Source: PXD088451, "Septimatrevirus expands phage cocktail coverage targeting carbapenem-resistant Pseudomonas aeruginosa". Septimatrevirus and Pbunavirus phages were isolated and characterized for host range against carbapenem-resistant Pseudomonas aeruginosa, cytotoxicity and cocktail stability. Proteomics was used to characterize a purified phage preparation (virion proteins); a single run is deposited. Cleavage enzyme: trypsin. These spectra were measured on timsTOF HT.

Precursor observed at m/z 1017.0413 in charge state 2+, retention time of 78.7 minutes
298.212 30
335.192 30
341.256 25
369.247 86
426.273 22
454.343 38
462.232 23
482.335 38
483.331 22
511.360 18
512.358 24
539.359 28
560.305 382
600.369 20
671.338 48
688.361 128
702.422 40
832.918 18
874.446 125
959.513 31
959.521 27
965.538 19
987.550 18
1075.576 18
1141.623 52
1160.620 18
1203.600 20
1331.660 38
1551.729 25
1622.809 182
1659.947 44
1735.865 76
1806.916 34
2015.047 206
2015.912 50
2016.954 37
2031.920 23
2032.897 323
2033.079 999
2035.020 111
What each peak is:
- b(3), 298.212
- y(3), 335.192
- a(4), 341.256
- b(4), 369.247
- int(IGYQ), 462.232
- b(5), 482.335
- a(6), 511.360
- b(6), 539.359
- y(6), 560.305
- y(7)-NH3, 671.338
- y(7), 688.361
- b(7), 702.422
- y(15)++, 832.918
- y(8), 874.446
- b(9), 959.521
- b(11)-H2O, 1141.623
- y(11), 1203.600
- y(12), 1331.660
- y(16), 1735.865
- y(17), 1806.916
- precursor, 2033.079
Potential peptides:
- LLAAIGYQESLWQPGATSK (99%)
Mods: none; Precursor error: +2.5 ppm; Cleavages seen: 12 of 18; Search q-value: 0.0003; Residues whose order the peaks leave open: S10-L11, P14-A16, T17-K19